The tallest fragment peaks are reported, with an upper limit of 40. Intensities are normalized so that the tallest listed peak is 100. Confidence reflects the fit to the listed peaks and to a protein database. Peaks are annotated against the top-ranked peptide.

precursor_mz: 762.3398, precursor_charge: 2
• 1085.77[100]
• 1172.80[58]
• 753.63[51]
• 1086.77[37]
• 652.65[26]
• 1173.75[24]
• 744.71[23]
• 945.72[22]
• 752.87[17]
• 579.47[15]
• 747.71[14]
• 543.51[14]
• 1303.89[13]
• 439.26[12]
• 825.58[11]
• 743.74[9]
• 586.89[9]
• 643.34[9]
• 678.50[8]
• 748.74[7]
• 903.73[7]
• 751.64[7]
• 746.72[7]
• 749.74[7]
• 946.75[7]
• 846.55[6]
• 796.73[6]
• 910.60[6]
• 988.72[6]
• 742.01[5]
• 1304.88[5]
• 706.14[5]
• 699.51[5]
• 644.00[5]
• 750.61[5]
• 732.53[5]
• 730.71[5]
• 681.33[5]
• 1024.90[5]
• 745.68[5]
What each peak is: 579.47 is y5, 678.50 is y6, 825.58 is y7, 988.72 is y8, 1085.77 is y9, 543.51 is y9^2, 1172.80 is y10, 586.89 is y10^2, 1303.89 is y11, 652.65 is y11^2, 439.26 is b4, 699.51 is b6, 846.55 is b7, 945.72 is b8, 681.33 is b6-H2O, 753.63 is precursor-H2O^2, 946.75 is b8 13C, 1086.77 is y9 13C, 1173.75 is y10 13C, 1304.88 is y11 13C
Suggested sequence: GYMSPYFVTDTDK (prob. 99%)
Chemical formula: C69H98N14O23S; Monoisotopic mass: 1522.6650 Da; Mass error: +0.0 ppm; Backbone bonds with an ion: 7 of 12; Precursor neutral mass: 1522.665 Da

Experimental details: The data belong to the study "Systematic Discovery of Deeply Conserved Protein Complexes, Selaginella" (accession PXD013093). The sample was obtained from Selaginella moellendorffii. Sample details: run type: fraction series; material: green tissue; extract: native protein extract, size exclusion chromatography; fraction: SEC fraction 23. Proteins were proteolysed with trypsin. Data were collected on Orbitrap Fusion Lumos. Fragment tolerance: 0.5 m/z.